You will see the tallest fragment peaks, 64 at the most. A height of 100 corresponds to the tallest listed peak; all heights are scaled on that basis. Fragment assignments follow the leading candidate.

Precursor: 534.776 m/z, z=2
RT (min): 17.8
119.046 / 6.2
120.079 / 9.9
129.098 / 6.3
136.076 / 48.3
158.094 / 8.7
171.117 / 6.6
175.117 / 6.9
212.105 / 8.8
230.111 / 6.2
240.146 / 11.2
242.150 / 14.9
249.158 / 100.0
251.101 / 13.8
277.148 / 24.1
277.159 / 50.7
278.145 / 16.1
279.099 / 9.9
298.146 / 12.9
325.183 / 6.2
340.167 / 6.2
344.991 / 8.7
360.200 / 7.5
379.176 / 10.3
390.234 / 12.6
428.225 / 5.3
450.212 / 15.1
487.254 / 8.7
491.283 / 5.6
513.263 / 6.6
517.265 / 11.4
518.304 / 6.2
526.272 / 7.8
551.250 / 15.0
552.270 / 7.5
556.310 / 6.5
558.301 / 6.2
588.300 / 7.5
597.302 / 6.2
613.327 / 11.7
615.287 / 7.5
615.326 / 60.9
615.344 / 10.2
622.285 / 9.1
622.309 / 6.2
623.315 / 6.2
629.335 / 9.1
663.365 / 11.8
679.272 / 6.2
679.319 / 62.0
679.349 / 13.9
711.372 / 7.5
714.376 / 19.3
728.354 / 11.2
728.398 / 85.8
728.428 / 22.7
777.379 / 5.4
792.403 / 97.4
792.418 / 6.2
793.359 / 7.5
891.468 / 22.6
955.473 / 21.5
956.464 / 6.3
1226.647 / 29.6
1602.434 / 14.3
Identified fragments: y1+ (175.117) | y3+ (379.176) | y4+ (450.212) | y5+ (551.250) | y6+ (622.309) | y7+ (679.319) | y7++ (340.167) | y8+ (792.403) | y9+ (955.473) | b2+ (277.159) | b3+ (390.234) | b5+ (518.304) | y1-NH3+ (158.094) | y6-CH4SO+ (558.301) | y9-CH4SO+ (891.468) | a2+ (249.158) | precursor-NH3++ (526.272) | int GAT (230.111) | int LGA (242.150) | Y immonium (136.076)
Candidates:
1) IYLGATAGM[+15.9949]R	95%
Mods: oxidation on M9 | Chemical formula: C46H77N13O14S | Theoretical neutral mass: 1067.5434 Da | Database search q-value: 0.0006 | Precursor neutral mass: 1067.537 Da

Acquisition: Taxonomy: Mus musculus. Sample conditions: strain: C57BL/6J; material: periodontal ligament, distal side (tension); treatment: orthodontic tooth movement (Ni-Ti coil spring, 25 gf); time: 14 days. The protease used was trypsin. Measurements were performed with TripleTOF 5600 as the instrument.